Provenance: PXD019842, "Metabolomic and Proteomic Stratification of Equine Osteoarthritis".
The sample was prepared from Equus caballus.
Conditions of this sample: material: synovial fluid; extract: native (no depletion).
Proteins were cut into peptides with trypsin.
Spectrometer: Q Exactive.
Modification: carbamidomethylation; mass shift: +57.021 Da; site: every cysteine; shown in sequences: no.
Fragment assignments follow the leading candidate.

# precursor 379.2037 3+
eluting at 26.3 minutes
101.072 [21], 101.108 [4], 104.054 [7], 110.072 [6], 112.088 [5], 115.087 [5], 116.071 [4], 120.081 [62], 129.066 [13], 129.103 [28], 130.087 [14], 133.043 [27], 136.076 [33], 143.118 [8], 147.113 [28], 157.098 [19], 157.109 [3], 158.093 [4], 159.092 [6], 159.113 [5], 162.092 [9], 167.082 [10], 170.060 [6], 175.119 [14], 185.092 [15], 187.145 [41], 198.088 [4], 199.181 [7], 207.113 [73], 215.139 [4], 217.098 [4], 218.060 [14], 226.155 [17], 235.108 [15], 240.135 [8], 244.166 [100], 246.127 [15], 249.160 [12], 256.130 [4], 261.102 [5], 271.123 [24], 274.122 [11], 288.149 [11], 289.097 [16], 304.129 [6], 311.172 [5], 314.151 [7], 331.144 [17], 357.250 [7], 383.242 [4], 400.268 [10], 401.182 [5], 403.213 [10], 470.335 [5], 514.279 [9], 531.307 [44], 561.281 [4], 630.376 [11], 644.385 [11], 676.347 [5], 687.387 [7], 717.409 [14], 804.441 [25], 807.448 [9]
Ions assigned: y1 = 147.113 | y2 = 244.166 | y3 = 400.268 | y4 = 531.307 | y5 = 630.376 | y6 = 717.409 | y7 = 804.441 | b2 = 185.092 | y1-H2O = 129.103 | y1-NH3 = 130.087 | y2-H2O = 226.155 | y3-NH3 = 383.242 | y4-NH3 = 514.279 | b2-H2O = 167.082 | b3-H2O = 314.151 | b4-H2O = 401.182 | a2 = 157.098 | int SF-CO = 207.113 | int SF-H2O = 217.098 | int SF = 235.108 | int MR = 288.149 | imm. K = 101.108 | imm. M = 104.054 | imm. R-NH3 = 112.088 | imm. F = 120.081
Top hit: PSFSSVMRPK - confident, 99%
Error: +3.3 ppm
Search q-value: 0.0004
Protein: Carboxylic ester hydrolase (LOC100050685, A0A9L0SFT5)
Stretches of unproven order: P1-S2